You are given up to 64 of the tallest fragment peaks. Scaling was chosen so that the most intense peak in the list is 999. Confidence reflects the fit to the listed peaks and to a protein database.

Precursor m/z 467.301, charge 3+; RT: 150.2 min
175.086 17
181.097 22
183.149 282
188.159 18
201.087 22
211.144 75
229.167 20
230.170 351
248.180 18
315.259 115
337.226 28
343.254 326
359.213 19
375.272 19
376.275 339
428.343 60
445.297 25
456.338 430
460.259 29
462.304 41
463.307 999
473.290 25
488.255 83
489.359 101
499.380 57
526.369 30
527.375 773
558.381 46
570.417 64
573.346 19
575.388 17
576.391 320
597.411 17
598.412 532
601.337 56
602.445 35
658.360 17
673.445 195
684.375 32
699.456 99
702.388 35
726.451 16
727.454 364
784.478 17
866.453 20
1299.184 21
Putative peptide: (tmt)-LLAAEPLSK(tmt) (almost certain, 99%)
Calculated mass: 1398.8852 Da | Intensity explained: 88% | Cleavages seen: 8 of 8 | Species: Homo sapiens | Observed mass: 1398.881 Da | Order taken from the database: none
Fragment matches:
PL-CO internal: 183.149
AE internal: 201.087
PL internal: 211.144
cleaved tag: 230.170
a_1: 315.259
y_4^2: 337.226
b_1: 343.254
y_1: 376.275
a_2: 428.343
y_2-H2O: 445.297
b_2: 456.338
y_2: 463.307
a_3: 499.380
b_3: 527.375
y_3-H2O: 558.381
a_4: 570.417
y_3: 576.391
b_4: 598.412
y_4: 673.445
a_5: 699.456
b_5: 727.454
y_5-H2O: 784.478

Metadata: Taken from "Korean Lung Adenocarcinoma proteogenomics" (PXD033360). The biological material was derived from Homo sapiens. Sample conditions: material: lung tissue; clinical group: never-smoker lung adenocarcinoma without EGFR or ALK alteration; extract: tryptic peptides, high-pH reversed-phase fraction, global proteome; fraction: 18. The proteins underwent trypsin digestion. Instrument and fragmentation method: Q Exactive, HCD.